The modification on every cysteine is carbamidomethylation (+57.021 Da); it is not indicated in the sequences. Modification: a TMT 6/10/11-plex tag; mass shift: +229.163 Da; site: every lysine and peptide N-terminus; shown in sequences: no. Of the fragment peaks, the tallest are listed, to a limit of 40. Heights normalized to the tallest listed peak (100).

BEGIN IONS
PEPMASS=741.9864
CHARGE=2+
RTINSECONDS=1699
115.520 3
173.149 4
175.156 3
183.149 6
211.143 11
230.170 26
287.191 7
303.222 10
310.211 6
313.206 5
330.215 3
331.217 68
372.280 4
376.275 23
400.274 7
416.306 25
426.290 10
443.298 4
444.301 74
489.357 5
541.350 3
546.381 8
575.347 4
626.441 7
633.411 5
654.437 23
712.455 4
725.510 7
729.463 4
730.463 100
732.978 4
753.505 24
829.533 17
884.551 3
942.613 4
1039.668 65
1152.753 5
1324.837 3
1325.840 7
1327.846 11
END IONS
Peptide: TIPIVPSGIK
Reliability: secure, 99%
Mass error: -0.3 ppm
Share of listed intensity explained: 88%
Cleavages seen: 9 of 9
Source protein: Lumican (LUM, P51890)
Taxon: Gallus gallus
Neutral mass: 1481.958 Da
Order taken from the database: none
Fragment ions:
* 376.275 = y1
* 489.357 = y2
* 546.381 = y3
* 633.411 = y4
* 730.463 = y5
* 829.533 = y6
* 942.613 = y7
* 1039.668 = y8
* 1152.753 = y9
* 331.217 = b1
* 444.301 = b2
* 541.350 = b3
* 654.437 = b4
* 753.505 = b5
* 712.455 = y5-H2O
* 426.290 = b2-H2O
* 303.222 = a1
* 416.306 = a2
* 626.441 = a4
* 725.510 = a5
* 732.978 = parent-H2O++
* 183.149 = IP-CO internal
* 211.143 = IP internal
* 310.211 = PIV internal
* 230.170 = tag ion

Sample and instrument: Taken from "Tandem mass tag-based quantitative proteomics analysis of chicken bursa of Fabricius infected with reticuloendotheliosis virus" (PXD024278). Species sampled: Gallus gallus. Recorded for this sample: strain: specific-pathogen-free chicken; material: bursa of Fabricius; fraction: 5. For digestion, trypsin was used. For these measurements the instrument was Q Exactive Plus and fragmentation was done by HCD.